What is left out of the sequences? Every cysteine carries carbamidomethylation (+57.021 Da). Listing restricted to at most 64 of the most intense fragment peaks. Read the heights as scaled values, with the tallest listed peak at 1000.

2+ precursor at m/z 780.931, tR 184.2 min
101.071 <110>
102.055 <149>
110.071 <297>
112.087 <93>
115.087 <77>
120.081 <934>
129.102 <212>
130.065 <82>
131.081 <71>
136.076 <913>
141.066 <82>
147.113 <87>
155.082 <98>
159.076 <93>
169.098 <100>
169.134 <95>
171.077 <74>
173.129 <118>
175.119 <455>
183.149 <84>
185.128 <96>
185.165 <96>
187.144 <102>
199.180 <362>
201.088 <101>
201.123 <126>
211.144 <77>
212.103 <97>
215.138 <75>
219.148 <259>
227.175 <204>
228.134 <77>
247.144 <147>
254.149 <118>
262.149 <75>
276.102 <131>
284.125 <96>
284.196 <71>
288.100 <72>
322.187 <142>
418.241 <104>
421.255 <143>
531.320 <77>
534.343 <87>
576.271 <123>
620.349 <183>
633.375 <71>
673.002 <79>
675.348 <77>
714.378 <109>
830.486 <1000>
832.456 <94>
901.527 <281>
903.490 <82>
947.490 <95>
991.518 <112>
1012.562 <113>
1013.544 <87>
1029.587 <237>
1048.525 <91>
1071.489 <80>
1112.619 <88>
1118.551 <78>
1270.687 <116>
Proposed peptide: LLGTM(+15.99)QAPIAQFVR
Confidence: very high
Modifications: oxidation on M5; Intensity explained: 41%; From protein: Large ribosomal subunit protein uL10 (rplJ, Q7WRE1); Order not fixed by the main ion series: T4-M5, P8-I9, A10-Q11, F12-V13
Fragment matches: [(101.071, "imm. Q"), (112.087, "imm. R-NH3"), (120.081, "imm. F"), (175.119, "y1+"), (199.180, "a2+"), (227.175, "b2+"), (284.196, "b3+"), (421.255, "y3+"), (620.349, "y5+"), (830.486, "y7+"), (901.527, "y8+"), (1029.587, "y9+"), (1112.619, "y10-CH4SO+"), (1270.687, "y12-CH4SO+")]
Further peaks fit a co-eluting peptide: VQDEAGHGLYLYSAAETLGVSR/3 at m/z 779.39, with b2+ 228.134, y2+ 262.149, y4+ 418.241, y5+ 531.320, y8+ 832.456, y9+ 903.490

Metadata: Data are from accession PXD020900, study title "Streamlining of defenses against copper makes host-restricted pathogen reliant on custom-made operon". Taxon: Bordetella bronchiseptica. Experimental condition: material: cells; medium: Stainer-Scholte medium. Protein digestion was performed with trypsin. Note that the instrument was Q Exactive.